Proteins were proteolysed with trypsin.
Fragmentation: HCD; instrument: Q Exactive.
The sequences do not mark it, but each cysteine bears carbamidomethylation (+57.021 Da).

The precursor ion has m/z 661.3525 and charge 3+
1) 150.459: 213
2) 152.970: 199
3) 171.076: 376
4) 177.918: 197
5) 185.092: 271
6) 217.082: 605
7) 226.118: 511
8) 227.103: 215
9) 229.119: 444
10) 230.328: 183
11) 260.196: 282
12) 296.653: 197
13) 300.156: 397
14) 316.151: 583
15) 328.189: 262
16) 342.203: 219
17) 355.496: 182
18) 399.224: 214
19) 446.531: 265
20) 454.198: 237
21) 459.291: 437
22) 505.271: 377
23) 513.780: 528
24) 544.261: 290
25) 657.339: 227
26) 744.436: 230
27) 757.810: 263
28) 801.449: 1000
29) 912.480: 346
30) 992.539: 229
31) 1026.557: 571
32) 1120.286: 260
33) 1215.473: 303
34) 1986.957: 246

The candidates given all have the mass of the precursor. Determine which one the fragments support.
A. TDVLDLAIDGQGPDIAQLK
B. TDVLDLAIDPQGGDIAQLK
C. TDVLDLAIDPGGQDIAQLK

TDVLDLAIDPQGGDIAQLK, labeled B. Matched ions (b and y): 8 for A, 10 for B and 8 for C.

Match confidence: very strong
Peak annotations: 260.196 is y2 | 459.291 is y4 | 744.436 is y7 | 801.449 is y8 | 1026.557 is y10 | 513.780 is y10^2+ | 217.082 is b2 | 316.151 is b3 | 544.261 is b5 | 657.339 is b6 | 912.480 is y9-NH3 | 505.271 is y10-NH3^2+ | 226.118 is internal PQ | 229.119 is internal LD | 300.156 is internal DLA | 328.189 is internal DVL | 342.203 is internal LDL